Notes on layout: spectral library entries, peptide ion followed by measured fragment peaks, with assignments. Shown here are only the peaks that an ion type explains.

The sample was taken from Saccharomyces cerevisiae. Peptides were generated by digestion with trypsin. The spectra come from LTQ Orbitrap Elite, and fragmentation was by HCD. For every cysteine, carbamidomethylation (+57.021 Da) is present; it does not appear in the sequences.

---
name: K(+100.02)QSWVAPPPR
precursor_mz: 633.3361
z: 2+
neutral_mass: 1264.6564
peaks:
  - [201.122, 16, "a1"]
  - [357.176, 47, "b2"]
  - [369.222, 14, "y3"]
  - [466.277, 100, "y4"]
  - [537.316, 41, "y5"]
  - [800.393, 13, "b6"]
  - [822.468, 25, "y7"]
  - [909.504, 70, "y8"]
Probability correct: 0.99

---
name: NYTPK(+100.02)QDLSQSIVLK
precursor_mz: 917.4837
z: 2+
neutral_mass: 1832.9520
peaks:
  - [250.120, 11, "a2"]
  - [260.198, 7, "y2"]
  - [278.114, 38, "b2"]
  - [362.137, 3, "b3-NH3"]
  - [379.162, 26, "b3"]
  - [454.233, 3, "int(PK(+100.02)Q)"]
  - [728.408, 100, "y12++"]
  - [774.481, 8, "y7"]
  - [778.930, 34, "y13++"]
  - [887.567, 6, "y8"]
  - [908.482, 12, "p-H2O++"]
  - [908.972, 15, "p-NH3++"]
  - [1002.599, 6, "y9"]
  - [1130.661, 11, "y10"]
  - [1455.806, 84, "y12"]
  - [1556.868, 12, "y13"]
Probability correct: 0.99

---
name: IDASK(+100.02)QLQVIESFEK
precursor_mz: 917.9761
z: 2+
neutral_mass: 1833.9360
peaks:
  - [147.113, 9, "y1"]
  - [201.124, 6, "a2"]
  - [229.118, 26, "b2"]
  - [276.156, 14, "y2"]
  - [298.141, 7, "int(SK(+100.02)-H2O)"]
  - [300.155, 12, "b3"]
  - [316.152, 12, "int(SK(+100.02))"]
  - [357.179, 6, "int(K(+100.02)Q)"]
  - [369.180, 11, "b4-H2O"]
  - [387.187, 15, "b4"]
  - [423.225, 15, "y3"]
  - [444.210, 7, "int(SK(+100.02)Q)"]
  - [502.217, 12, "int(DASK(+100.02))"]
  - [510.257, 43, "y4"]
  - [597.289, 19, "b5-H2O"]
  - [615.296, 21, "b5"]
  - [639.298, 54, "y5"]
  - [724.887, 21, "y11++"]
  - [725.345, 15, "b6-H2O"]
  - [743.358, 38, "b6"]
  - [752.382, 63, "y6"]
  - [768.401, 17, "y12++"]
  - [794.922, 6, "y13-H2O++"]
  - [851.450, 44, "y7"]
  - [856.438, 21, "b7"]
  - [861.438, 6, "y14++"]
  - [908.969, 24, "p-H2O++"]
  - [909.464, 35, "p-NH3++"]
  - [979.510, 79, "y8"]
  - [984.503, 16, "b8"]
  - [1065.567, 6, "b9-H2O"]
  - [1083.566, 30, "b9"]
  - [1092.593, 100, "y9"]
  - [1203.625, 17, "y10-NH3"]
  - [1220.654, 100, "y10"]
  - [1448.767, 30, "y11"]
  - [1535.794, 22, "y12"]
Probability correct: 0.99